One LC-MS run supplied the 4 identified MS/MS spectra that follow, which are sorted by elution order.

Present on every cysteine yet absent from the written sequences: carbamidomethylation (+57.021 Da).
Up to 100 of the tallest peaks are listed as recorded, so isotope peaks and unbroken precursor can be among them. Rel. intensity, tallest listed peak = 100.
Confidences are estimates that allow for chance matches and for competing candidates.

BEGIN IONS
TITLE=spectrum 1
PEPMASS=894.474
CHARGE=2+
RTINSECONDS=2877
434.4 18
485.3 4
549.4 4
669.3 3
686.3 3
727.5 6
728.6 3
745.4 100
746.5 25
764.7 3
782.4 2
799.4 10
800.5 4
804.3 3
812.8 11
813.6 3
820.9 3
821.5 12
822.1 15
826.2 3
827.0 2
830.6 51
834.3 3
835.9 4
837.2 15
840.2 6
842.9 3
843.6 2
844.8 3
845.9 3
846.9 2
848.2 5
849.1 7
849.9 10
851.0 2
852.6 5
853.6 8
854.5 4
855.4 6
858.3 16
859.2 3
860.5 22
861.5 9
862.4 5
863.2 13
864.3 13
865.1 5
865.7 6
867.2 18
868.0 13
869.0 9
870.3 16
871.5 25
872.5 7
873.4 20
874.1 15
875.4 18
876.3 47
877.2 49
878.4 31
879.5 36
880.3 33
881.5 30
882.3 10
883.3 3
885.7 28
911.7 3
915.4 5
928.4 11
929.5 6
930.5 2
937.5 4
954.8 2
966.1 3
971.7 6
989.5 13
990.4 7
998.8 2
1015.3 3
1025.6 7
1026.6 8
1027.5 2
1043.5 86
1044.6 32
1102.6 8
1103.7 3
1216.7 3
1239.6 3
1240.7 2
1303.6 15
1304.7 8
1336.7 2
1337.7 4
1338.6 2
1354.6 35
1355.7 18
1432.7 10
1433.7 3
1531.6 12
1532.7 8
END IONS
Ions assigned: [(745.4, "y7"), (1043.5, "b9"), (830.6, "y15(2+)"), (1354.6, "b12"), (1044.6, "b9 iso1"), (885.7, "p-H2O(2+)"), (746.5, "y7 iso1"), (860.5, "y8"), (434.4, "y4"), (1355.7, "b12 iso1"), (1303.6, "y12"), (989.5, "y9"), (821.5, "b15(2+) or y15-H2O(2+)"), (1531.6, "y14"), (928.4, "b8"), (799.4, "b7"), (1432.7, "y13"), (861.5, "y8 iso1"), (1026.6, "b9-NH3"), (1304.7, "y12 iso1"), (1532.7, "y14 iso1"), (1102.6, "y10"), (1025.6, "b9-H2O"), (990.4, "y9 iso1"), (727.5, "y7-H2O"), (929.5, "b8 iso1"), (800.5, "b7 iso1"), (485.3, "b4"), (549.4, "y5"), (1337.7, "b12-NH3"), (1216.7, "y11"), (1433.7, "y13 iso1"), (669.3, "b6-NH3"), (1103.7, "y10 iso1"), (686.3, "b6"), (728.6, "y7-H2O iso1"), (782.4, "b7-NH3"), (1336.7, "b12-H2O"), (1338.6, "b12-NH3 iso1"), (1027.5, "b9-NH3 iso1")]
Candidate sequences: {"KKVESNIEDPVDSSIK": "99%"}

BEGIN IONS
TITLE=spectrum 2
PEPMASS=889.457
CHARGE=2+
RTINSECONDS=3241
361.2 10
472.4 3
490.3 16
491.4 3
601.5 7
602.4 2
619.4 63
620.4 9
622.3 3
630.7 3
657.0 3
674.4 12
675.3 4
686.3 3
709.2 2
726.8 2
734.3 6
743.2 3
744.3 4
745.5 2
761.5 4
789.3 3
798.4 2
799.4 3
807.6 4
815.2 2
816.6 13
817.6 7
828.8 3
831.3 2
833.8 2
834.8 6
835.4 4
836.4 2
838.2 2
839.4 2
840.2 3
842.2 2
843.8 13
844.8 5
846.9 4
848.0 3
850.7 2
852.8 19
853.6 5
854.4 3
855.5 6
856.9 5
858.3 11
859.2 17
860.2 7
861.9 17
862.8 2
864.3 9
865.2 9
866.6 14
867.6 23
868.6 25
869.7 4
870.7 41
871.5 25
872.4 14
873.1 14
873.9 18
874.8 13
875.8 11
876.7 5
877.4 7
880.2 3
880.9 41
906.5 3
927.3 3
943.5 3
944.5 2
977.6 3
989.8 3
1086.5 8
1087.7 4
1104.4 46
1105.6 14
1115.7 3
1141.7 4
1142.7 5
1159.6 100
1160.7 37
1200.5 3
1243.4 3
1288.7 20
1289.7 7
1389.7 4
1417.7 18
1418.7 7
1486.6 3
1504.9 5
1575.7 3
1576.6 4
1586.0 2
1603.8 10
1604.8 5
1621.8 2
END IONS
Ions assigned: [(1159.6, "b10"), (619.4, "y5"), (1104.4, "y10"), (880.9, "p-H2O(2+)"), (1160.7, "b10 iso1"), (1288.7, "b11"), (1417.7, "b12"), (490.3, "y4"), (674.4, "b5"), (361.2, "y3"), (1603.8, "b14"), (620.4, "y5 iso1"), (1086.5, "y10-H2O"), (1289.7, "b11 iso1"), (1418.7, "b12 iso1"), (734.3, "y6"), (855.5, "b7-NH3"), (1604.8, "b14 iso1"), (675.3, "b5 iso1"), (835.4, "y7"), (1087.7, "y10-H2O iso1"), (1389.7, "a12"), (943.5, "b8"), (906.5, "y8"), (491.4, "y4 iso1"), (944.5, "b8 iso1"), (836.4, "y7 iso1")]
Candidate sequences: {"YILQRPTATDEESVR": "99%"}

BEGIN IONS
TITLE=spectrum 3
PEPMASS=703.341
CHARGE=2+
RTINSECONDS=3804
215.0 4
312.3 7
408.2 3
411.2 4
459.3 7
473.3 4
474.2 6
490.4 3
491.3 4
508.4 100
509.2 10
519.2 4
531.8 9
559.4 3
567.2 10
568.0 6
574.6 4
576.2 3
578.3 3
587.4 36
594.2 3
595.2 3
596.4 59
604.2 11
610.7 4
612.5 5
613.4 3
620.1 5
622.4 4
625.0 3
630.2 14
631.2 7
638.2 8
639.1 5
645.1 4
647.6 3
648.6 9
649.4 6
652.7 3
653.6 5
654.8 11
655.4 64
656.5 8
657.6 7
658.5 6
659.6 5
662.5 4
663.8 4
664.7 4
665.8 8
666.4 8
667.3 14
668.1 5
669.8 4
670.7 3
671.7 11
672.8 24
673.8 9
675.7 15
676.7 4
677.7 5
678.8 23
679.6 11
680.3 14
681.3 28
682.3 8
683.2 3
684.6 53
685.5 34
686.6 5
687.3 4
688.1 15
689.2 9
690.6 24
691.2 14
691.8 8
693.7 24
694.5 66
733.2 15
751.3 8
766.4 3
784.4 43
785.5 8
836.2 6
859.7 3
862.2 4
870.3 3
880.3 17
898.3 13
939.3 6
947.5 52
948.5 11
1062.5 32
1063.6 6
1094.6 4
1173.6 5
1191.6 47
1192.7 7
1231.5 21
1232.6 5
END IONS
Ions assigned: [(508.4, "y4"), (694.5, "p-H2O(2+)"), (655.4, "y5"), (596.4, "y9(2+)"), (947.5, "y7"), (1191.6, "y9"), (784.4, "y6"), (587.4, "y9-H2O(2+)"), (1062.5, "y8"), (1231.5, "b10"), (880.3, "b7-H2O"), (733.2, "b6-H2O"), (898.3, "b7"), (604.2, "b5-H2O"), (948.5, "y7 iso1"), (531.8, "y8(2+)"), (751.3, "b6"), (656.5, "y5 iso1"), (785.5, "y6 iso1"), (1192.7, "y9 iso1"), (312.3, "y2"), (459.3, "b4"), (1063.6, "y8 iso1"), (1173.6, "y9-H2O"), (1232.6, "b10 iso1"), (491.3, "y4-NH3"), (411.2, "y3"), (1094.6, "b9"), (622.4, "b5"), (215.0, "b2"), (490.4, "y4-H2O"), (766.4, "y6-H2O")]
Candidate sequences: {"TIEDYEFPVHR": "99%"}

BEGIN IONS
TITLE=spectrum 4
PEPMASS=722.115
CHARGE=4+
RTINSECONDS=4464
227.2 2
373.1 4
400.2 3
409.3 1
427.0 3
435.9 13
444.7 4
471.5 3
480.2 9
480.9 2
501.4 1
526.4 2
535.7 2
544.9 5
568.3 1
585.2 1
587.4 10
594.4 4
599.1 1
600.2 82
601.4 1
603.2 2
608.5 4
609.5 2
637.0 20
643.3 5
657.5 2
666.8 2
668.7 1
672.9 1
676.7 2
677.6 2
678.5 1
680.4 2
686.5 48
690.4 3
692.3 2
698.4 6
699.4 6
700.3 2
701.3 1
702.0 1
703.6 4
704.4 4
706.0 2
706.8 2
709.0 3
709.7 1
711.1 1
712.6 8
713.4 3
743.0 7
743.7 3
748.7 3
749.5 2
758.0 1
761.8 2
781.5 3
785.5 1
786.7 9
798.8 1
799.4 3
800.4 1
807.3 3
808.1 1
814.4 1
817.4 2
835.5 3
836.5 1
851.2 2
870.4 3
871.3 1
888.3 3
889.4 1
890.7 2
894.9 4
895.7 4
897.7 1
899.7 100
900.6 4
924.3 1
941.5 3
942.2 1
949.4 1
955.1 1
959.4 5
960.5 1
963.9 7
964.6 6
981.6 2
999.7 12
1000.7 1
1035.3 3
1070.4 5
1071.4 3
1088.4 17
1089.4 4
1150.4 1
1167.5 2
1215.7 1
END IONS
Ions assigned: [(899.7, "y16(2+)"), (600.2, "y16(3+)"), (686.5, "y12(2+)"), (637.0, "y11(2+)"), (1088.4, "b11"), (999.7, "y18(2+)"), (587.4, "y10(2+)"), (480.2, "b10(2+)"), (786.7, "y14(2+)"), (963.9, "y17(2+)"), (743.0, "y13(2+)"), (699.4, "b7-NH3"), (698.4, "b7-H2O"), (959.4, "b10"), (1089.4, "b11 iso1"), (1035.3, "y19(2+)"), (799.4, "b8-H2O"), (870.4, "b9-H2O"), (941.5, "b10-H2O"), (817.4, "b8"), (1167.5, "b12-H2O"), (700.3, "b7-NH3 iso1"), (960.5, "b10 iso1"), (871.3, "b9-H2O iso1"), (800.4, "b8-H2O iso1")]
Candidate sequences: {"QNTTSAITAAEPESLVVPIHVQGDHDR": "99%"}

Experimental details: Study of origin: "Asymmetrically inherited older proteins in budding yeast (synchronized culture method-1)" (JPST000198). Organism of origin: Saccharomyces cerevisiae. The sample: material: daughter cells; treatment: alpha-factor synchronization; time: one cell cycle after G1 release; fraction: fraction 6. Proteolysis: trypsin. Mass spectrometer: LTQ Orbitrap. Fragment masses are of low resolution, good to about 0.5 m/z.